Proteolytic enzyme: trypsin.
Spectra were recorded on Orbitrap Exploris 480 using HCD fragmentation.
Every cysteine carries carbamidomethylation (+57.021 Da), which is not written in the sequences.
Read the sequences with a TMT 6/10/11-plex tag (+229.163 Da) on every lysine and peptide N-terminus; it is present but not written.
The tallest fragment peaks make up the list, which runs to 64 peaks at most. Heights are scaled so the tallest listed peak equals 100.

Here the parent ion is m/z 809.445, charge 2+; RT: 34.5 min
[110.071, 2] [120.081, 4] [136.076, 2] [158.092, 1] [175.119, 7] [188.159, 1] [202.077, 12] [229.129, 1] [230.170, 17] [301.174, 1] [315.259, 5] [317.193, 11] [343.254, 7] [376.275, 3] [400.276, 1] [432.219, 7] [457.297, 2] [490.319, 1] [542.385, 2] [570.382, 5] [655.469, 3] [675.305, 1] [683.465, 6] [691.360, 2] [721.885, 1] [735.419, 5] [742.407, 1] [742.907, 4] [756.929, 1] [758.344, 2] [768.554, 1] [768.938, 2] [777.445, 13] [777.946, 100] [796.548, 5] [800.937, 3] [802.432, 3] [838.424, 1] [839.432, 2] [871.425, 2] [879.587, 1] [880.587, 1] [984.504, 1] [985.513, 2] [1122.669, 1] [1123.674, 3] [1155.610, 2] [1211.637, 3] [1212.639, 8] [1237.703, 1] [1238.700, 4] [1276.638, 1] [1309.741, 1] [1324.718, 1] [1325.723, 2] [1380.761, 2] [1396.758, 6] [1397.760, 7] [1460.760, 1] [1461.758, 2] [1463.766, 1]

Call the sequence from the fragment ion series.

Since the precursor at m/z 809.445 has charge 2+, its neutral mass is 1616.875 Da.

Take water plus a proton (19.018) as the start and read the y series from the C-terminus:
y1 175.119: +156.101 = R
y3 317.193: +142.074 = maybe A + A
y4 432.219: +115.026 = D
y6 675.305: +243.086 = possibly D + Q, or E + N, or G + W (order not shown)
Gap from the last y ion to MH+: 942.58 = an unresolved gap

b series, read from the N-terminus, starting from a proton (1.007):
b1 343.254: +342.247 = L/I with the terminal +229.16
b2 400.276: +57.022 = G
b3 457.297: +57.021 = G
b4 570.382: +113.085 = L/I
b5 683.465: +113.083 = L/I
b6 796.548: +113.083 = L/I

From b 796.548, y 675.305 and the neutral mass: 147.04 = M(+15.99)

Result: LGGLLLM(+15.99)[243.086]D[142.074]R, incomplete where a mass is shown. L = Leu or Ile.

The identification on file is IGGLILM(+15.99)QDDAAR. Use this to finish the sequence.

The gap of 243.086 is QD, calculated 243.086.
The gap of 142.074 is AA, calculated 142.074.
The whole peptide comes to 1616.876 Da, against 1616.875 measured.

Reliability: 99%
Identified fragments: 158.09 y1-NH3; 175.12 y1; 229.13 y2-NH3; 230.17 whole tag; 315.26 a1; 317.19 y3; 343.25 b1; 400.28 b2; 432.22 y4; 457.30 b3; 542.39 a4; 570.38 b4; 655.47 a5; 675.31 y6; 683.47 b5; 758.34 y7-CH4SO; 768.55 a6; 777.45 precursor-CH4SO^2; 796.55 b6; 800.94 precursor-NH3^2; 871.43 y8-CH4SO; 879.59 b7-CH4SO; 880.59 b7-CH4SO M+1; 984.50 y9-CH4SO; 1122.67 b9-CH4SO; 1211.64 y12-CH4SO; 1237.70 b10-CH4SO